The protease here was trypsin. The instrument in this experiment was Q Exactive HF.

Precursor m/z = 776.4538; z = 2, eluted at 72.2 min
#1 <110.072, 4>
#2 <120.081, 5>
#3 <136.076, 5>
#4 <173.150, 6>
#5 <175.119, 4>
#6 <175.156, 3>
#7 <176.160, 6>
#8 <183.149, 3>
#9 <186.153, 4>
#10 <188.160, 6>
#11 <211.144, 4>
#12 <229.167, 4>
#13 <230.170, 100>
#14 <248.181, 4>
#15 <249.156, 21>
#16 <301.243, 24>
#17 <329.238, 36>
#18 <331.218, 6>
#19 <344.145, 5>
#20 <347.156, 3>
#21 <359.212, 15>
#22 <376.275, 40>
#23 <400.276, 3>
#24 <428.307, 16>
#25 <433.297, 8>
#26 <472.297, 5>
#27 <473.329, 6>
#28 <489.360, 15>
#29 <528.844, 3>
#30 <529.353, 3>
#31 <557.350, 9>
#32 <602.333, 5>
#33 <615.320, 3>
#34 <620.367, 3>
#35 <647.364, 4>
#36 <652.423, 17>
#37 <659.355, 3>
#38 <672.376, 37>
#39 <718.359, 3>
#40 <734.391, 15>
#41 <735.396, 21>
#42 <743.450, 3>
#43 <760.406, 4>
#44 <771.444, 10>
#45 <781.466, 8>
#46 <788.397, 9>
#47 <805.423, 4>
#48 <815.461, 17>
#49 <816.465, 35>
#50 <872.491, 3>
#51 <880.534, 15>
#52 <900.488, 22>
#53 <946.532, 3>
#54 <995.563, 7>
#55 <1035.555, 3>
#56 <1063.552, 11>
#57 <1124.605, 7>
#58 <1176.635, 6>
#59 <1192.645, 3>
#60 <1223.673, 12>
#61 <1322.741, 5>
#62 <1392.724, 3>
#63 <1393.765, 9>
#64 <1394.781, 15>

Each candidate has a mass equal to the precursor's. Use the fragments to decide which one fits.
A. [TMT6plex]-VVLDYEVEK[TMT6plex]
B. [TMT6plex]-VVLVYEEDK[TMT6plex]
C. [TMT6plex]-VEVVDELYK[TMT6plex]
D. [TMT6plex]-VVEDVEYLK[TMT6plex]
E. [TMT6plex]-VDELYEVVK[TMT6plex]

Option: D; peptide: [TMT6plex]-VVEDVEYLK[TMT6plex].

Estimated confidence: 99%
Marked peaks:
376.275  y1
489.360  y2
652.423  y3
781.466  y4
880.534  y5
995.563  y6
1124.605  y7
1223.673  y8
329.238  b1
428.307  b2
557.350  b3
672.376  b4
771.444  b5
900.488  b6
1063.552  b7
1176.635  b8
301.243  a1
529.353  a3
743.450  a5
872.491  a6
1035.555  a7
344.145  internal VED
136.076  imm(Y)
230.170  intact tag